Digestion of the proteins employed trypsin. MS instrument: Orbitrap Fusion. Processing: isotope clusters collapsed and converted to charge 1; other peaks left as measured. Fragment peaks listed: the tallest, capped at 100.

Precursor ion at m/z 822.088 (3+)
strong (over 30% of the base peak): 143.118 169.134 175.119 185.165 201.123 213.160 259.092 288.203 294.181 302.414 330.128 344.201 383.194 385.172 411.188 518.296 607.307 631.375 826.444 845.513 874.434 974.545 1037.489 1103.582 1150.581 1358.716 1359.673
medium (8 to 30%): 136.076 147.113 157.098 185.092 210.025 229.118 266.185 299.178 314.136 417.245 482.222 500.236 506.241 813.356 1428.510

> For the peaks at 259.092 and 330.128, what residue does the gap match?
gap=71.036; residue=alanine (A); residue mass=71.037

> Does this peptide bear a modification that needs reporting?
None to report.

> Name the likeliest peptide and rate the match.
#1 EEAVAPSEPPVPSAEETLLTEIR | secure, 99%

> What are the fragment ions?
157.098 [internal PS-CO] | 175.119 [y1] | 185.092 [internal PS] | 259.092 [b2] | 288.203 [y2] | 294.181 [internal PPV] | 314.136 [internal PSE] | 330.128 [b3] | 385.172 [internal APSE] | 411.188 [b4-H2O] | 417.245 [y3] | 482.222 [b5-H2O] | 500.236 [b5] | 518.296 [y4] | 607.307 [internal PSEPPV] | 631.375 [y5] | 813.356 [b8] | 826.444 [y15++] | 845.513 [y7] | 974.545 [y8] | 1103.582 [y9] | 1358.716 [y12]

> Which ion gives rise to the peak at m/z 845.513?
m/z 845.513 is assigned as y7, that is, the last 7 residues (TLLTEIR), charge 1+.